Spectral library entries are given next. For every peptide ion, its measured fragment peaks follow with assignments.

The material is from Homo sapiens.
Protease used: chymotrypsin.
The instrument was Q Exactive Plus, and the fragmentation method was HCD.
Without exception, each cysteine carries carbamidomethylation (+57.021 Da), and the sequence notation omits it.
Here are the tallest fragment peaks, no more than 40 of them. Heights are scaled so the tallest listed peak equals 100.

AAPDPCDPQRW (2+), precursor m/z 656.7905
- (101.071 5) (imm Q)
- (110.071 15)
- (115.087 13) (a2)
- (120.081 15)
- (129.102 33)
- (136.075 9)
- (143.082 7) (b2)
- (166.086 10)
- (170.092 8)
- (185.092 17) (int PD-CO)
- (199.180 7)
- (210.024 6)
- (213.087 50) (int PD)
- (373.118 15) (int DPC)
- (479.712 100) (y7 2+)
- (495.770 11)
- (515.781 4)
- (531.308 9)
- (537.224 7) (y8 2+)
- (545.305 13)
- (573.814 6)
- (585.199 11) (int PDPCD)
- (585.752 31) (y9 2+)
- (586.318 42)
- (587.311 10)
- (642.349 7)
- (647.346 6)
- (647.837 6)
- (701.333 10) (y5)
- (724.447 9)
- (807.435 5)
- (820.378 6)
- (828.889 5)
- (829.390 7)
- (861.353 6) (y6)
- (861.474 5)
- (861.951 6)
- (958.418 66) (y7)
- (1073.443 10) (y8)
- (1170.489 5) (y9)
How sure: firm, 99%

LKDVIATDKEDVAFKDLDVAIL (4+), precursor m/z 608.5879
- (120.081 15) (imm F)
- (129.102 100)
- (132.102 73) (y1)
- (157.133 9)
- (166.086 7)
- (187.107 13) (int DV-CO)
- (201.123 10)
- (215.102 11) (int DV)
- (242.186 24) (b2)
- (245.186 24) (y2)
- (328.186 10) (int DVI)
- (344.146 9) (int EDV)
- (357.213 16) (b3)
- (371.191 12)
- (456.280 15) (b4)
- (569.365 16) (b5)
- (614.823 8) (b11 2+)
- (635.007 7)
- (640.404 8) (b6)
- (642.345 9)
- (664.358 8) (b12 2+)
- (673.020 25) (b18 3+)
- (690.346 8)
- (696.705 15)
- (699.874 8) (b13 2+)
- (706.376 7)
- (720.723 10)
- (773.407 8) (b14 2+)
- (789.414 10)
- (856.476 7) (b8)
- (888.434 8)
- (894.969 10) (b16 2+)
- (923.961 8)
- (930.487 7)
- (951.504 10) (b17 2+)
- (1009.024 20) (b18 2+)
- (1044.546 9)
- (1058.561 10) (b19 2+)
- (1094.078 7) (b20 2+)
- (1545.822 7) (b14)
How sure: firm, 98%